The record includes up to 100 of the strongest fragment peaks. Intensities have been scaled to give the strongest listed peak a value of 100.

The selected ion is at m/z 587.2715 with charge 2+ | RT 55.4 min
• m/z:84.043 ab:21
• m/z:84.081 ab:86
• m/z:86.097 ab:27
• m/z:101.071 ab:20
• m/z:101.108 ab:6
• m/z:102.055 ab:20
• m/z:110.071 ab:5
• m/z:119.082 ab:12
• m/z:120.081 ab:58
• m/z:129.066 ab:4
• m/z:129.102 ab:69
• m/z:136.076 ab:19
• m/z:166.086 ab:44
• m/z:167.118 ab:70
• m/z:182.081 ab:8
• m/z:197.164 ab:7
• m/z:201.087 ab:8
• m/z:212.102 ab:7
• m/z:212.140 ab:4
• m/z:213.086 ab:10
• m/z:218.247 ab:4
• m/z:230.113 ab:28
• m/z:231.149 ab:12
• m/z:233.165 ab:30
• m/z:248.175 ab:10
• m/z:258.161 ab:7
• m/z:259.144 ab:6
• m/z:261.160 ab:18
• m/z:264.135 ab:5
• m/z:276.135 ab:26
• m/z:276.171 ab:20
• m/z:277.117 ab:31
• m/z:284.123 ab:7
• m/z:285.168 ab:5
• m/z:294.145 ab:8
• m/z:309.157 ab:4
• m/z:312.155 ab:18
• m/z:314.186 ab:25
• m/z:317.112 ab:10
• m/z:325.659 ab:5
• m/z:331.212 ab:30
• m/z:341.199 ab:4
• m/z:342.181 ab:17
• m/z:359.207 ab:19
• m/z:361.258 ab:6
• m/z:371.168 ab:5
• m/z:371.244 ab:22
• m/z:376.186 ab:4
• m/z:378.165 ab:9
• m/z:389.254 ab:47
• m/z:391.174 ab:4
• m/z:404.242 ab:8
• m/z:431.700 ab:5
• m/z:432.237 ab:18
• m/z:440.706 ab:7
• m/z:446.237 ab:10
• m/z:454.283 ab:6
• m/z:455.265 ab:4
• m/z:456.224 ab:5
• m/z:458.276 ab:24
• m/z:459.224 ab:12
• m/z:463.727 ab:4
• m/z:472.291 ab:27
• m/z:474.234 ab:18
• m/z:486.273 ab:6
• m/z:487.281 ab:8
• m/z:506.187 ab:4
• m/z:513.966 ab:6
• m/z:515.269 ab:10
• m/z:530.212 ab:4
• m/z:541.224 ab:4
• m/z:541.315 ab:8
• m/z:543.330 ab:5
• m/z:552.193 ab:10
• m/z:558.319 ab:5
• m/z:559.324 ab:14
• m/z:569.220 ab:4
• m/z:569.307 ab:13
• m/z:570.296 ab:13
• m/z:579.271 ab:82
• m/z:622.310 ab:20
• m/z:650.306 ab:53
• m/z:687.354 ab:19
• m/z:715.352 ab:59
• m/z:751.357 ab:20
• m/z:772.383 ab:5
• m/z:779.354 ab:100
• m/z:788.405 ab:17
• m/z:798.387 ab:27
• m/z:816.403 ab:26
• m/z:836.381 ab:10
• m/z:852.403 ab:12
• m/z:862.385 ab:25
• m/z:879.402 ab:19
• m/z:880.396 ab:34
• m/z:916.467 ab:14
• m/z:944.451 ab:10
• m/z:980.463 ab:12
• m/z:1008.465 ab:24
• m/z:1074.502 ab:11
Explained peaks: {"101.071": "imm Q", "102.055": "imm E", "120.081": "imm F", "166.086": "y(1)", "276.135": "y(2)-H2O", "277.117": "y(2)-NH3", "285.168": "b(2)", "294.145": "y(2)", "325.659": "b(5)²⁺", "378.165": "y(3)-NH3", "404.242": "a(3)", "431.700": "b(7)-H2O²⁺", "432.237": "b(3)", "440.706": "b(7)²⁺", "579.271": "b(4)", "650.306": "b(5)", "715.352": "b(6)-CH4SO", "751.357": "a(6)", "779.354": "b(6)", "816.403": "b(7)-CH4SO", "852.403": "a(7)", "862.385": "b(7)-H2O", "880.396": "b(7)", "980.463": "a(8)", "1008.465": "b(8)"}
Best hit: RQFM[Oxidation]AETQF (99%)
Source protein: Caprin-1 (CAPRIN1, Q14444); Location: 297-305; Observed mass: 1172.528 Da; Order not fixed by the main ion series: R1-Q2

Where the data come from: The sample originates from Homo sapiens. Experimental condition: extract: MHC class I immunoprecipitated peptides. These are peptides measured without any protease digest. Note that the instrument was orbitrap.